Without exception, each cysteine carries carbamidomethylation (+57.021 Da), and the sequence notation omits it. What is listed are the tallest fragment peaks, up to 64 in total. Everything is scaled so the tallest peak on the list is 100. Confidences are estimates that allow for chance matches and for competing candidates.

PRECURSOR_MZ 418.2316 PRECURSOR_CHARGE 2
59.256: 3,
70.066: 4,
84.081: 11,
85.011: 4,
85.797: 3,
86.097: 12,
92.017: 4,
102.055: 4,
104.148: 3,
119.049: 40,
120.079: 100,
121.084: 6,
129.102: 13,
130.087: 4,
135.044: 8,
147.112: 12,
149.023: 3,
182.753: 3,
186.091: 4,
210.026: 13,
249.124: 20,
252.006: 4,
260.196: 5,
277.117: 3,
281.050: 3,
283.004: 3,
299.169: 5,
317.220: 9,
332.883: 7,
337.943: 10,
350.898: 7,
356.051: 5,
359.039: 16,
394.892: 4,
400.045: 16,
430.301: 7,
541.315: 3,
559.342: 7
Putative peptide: FEELGLK (almost certain)
Molecular formula: C39H62N8O12; Mass error: -0.1 ppm; Explained intensity: 55%; Residues whose order the peaks leave open: F1-E2
Peak annotations:
- imm K-NH3, 84.081
- imm L/I, 86.097
- imm E, 102.055
- imm F, 120.079
- imm F 13C, 121.084
- y1-H2O, 129.102
- y1-NH3, 130.087
- y1, 147.112
- a2, 249.124
- y2, 260.196
- b2, 277.117
- y3, 317.220
- y4, 430.301
- y5, 559.342

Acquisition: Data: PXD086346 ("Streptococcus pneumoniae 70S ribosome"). Sample source (organism): Streptococcus pneumoniae TIGR4. Sample conditions: strain: TIGR4; material: purified 70S ribosome; genotype: wild type; extract: in-gel trypsin digest, three gel slices. Cleaved with trypsin. The measurements were made on Q Exactive HF.